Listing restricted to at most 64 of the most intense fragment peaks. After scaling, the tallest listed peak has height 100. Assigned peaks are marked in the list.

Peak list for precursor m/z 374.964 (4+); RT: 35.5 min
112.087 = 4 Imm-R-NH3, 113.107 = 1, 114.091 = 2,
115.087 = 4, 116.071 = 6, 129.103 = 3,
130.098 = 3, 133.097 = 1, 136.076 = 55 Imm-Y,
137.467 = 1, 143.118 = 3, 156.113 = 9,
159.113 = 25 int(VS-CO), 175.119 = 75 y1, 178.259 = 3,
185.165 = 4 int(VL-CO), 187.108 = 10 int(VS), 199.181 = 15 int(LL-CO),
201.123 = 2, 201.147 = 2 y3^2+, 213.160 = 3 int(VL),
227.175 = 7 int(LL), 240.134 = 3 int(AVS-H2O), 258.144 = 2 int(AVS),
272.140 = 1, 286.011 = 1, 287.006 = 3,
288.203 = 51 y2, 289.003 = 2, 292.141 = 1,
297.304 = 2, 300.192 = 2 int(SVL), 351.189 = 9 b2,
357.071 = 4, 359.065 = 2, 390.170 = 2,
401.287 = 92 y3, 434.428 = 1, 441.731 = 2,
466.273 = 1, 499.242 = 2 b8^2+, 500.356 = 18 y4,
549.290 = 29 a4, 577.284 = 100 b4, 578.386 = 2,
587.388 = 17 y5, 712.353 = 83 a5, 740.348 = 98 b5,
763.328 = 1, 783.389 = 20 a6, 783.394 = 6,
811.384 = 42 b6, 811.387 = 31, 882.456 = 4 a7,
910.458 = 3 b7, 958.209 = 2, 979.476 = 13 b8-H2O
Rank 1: [Carbamidomethyl]-RHPEYAVSVLLR
Reliability: likely
Could also be: RH[Carbamidomethyl]PEYAVSVLLR [unlikely]

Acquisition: Peptides were generated by digestion with trypsin. Fragmentation was done with HCD.